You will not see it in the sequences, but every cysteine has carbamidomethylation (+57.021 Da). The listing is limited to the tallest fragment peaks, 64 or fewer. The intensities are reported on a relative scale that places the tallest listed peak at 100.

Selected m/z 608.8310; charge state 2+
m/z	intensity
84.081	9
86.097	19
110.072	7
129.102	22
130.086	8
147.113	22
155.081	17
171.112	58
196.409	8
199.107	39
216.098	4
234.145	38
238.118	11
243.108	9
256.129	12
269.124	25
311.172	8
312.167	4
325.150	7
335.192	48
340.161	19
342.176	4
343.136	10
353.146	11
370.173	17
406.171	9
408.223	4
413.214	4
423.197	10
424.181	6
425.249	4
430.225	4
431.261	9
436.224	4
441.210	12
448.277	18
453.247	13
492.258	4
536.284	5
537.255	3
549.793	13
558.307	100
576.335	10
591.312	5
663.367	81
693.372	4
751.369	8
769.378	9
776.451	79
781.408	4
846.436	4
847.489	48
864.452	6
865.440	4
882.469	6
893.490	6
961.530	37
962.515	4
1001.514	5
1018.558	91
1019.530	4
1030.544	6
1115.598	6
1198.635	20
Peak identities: 84.081 -> imm K-NH3; 86.097 -> imm L/I; 129.102 -> y1-H2O; 130.086 -> y1-NH3; 147.113 -> y1; 155.081 -> int. PG; 171.112 -> a2; 199.107 -> b2; 216.098 -> int. SQ; 234.145 -> y2; 238.118 -> b3-H2O; 243.108 -> int. GNA; 256.129 -> b3; 269.124 -> int. PGN; 335.192 -> y3; 340.161 -> int. PGNA; 342.176 -> a4; 353.146 -> b4-NH3; 370.173 -> b4; 413.214 -> a5; 423.197 -> b5-H2O; 424.181 -> b5-NH3; 441.210 -> b5; 448.277 -> y4; 453.247 -> int. PGNAL; 536.284 -> b6-H2O; 549.793 -> y11-NH3++; 558.307 -> y11++; 576.335 -> y5; 663.367 -> y6; 751.369 -> b8-H2O; 769.378 -> b8; 776.451 -> y7; 847.489 -> y8; 864.452 -> b9-H2O; 865.440 -> b9-NH3; 882.469 -> b9; 961.530 -> y9; 1018.558 -> y10; 1115.598 -> y11
Best hit: TPGNALSQITSK
Confidence: high, 99%
Competing matches: none
Chemical formula: C51H89N15O19 | Monoisotopic mass: 1215.6459 Da | Share of listed intensity explained: 87% | Cleavages seen: 11 of 11 | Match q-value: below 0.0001 | Protein: 3-ketoacyl-CoA thiolase (SMACR_07268, A0A8S8ZS70) | Protein's organism: Sordaria macrospora | Precursor neutral mass: 1215.647 Da | Specificity: one end was not made by the enzyme | Order not shown by the fragments: none

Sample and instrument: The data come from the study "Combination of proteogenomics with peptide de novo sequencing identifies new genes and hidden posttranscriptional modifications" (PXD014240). The sample under study is from Sordaria macrospora. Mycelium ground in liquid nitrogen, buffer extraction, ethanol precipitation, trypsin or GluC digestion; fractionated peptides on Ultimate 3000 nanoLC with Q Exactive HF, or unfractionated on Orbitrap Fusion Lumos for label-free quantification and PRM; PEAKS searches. Recorded for this sample: strain: R19027 (wild type); genotype: wild type; genome: PRJNA391581; material: mycelium; time: 7 days; medium: BMM liquid medium; method: trypsin digestion, pH 8. The protease used was trypsin.